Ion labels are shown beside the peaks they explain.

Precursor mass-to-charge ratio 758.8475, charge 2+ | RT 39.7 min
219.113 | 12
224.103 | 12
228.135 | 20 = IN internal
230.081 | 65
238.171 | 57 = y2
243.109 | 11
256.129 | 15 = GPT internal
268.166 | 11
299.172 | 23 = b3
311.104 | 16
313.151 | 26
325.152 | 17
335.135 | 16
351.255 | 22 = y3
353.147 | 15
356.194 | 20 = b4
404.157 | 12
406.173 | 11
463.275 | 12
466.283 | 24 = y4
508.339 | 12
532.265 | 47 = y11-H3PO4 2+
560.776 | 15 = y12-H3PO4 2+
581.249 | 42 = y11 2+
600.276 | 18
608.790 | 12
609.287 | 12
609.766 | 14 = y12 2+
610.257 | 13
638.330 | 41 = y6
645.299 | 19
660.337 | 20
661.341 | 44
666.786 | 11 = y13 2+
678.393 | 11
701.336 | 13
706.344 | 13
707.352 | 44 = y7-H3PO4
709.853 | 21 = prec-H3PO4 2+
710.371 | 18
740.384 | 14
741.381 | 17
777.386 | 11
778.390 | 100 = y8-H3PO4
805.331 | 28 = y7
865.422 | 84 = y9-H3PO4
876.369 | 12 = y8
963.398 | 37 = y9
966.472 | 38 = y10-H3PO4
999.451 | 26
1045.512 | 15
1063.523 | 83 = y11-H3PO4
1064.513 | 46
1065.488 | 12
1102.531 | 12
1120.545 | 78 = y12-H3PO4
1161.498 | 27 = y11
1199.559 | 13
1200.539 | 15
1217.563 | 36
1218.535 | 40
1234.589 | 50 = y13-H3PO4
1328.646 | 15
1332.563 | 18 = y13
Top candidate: AINGPTSAS[Phospho]GDDISK[Label:2H(4)], probability 99%
Mods: phosphorylation on S9 and a SILAC label on K15
Formula: C58H94[2H]4N17O28P
Theoretical neutral mass: 1515.6756 Da
Backbone bonds with an ion: 10 of 14
Source protein: RNA-binding protein FXR1 (FXR1, P51114)
Observed mass: 1515.680 Da

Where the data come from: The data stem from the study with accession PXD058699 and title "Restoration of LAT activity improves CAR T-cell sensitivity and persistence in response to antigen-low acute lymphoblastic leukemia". The biological material was derived from Homo sapiens. The sample: strain: Jurkat (CD22BBz CAR clone) co-incubated with NALM6; material: cells; time: 15 min co-incubation; extract: phosphopeptides (TiO2 and Fe-NTA enrichment); fraction: high pH fraction 6. Peptides were generated by digestion with trypsin. MS/MS on Q Exactive HF-X, fragmentation by HCD.